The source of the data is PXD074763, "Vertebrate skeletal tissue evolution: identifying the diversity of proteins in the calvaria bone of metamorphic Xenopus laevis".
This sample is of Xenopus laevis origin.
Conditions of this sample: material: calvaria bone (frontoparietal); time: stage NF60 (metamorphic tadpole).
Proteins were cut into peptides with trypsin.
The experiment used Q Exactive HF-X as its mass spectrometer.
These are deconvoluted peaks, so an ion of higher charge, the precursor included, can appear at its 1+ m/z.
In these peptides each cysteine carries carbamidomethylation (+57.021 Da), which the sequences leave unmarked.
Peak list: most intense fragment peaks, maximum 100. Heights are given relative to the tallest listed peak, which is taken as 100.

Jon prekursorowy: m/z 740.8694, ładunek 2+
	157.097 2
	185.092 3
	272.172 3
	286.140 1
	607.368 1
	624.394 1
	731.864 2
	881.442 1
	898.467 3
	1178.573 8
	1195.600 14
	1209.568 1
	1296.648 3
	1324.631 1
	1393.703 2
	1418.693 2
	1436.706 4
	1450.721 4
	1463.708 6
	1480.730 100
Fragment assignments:
272.172 y2 +PR
624.394 y5 +PVR
898.467 y7 +NC
1195.600 y10 +PAE
1296.648 y11 +T
1393.703 y12 +P
185.092 b2 +SP
286.140 b3 +T
1209.568 b11
607.368 y5-NH3
881.442 y7-NH3
1178.573 y10-NH3
157.097 a2
731.864 prec-H2O++
1480.730 prec
Suggested sequence: SPTPAENCPVRPR [high, 99%]
Formula: C61H101N21O20S | Calculated mass: 1479.7252 Da | Matched intensity: 90% | Bond coverage: 6 of 12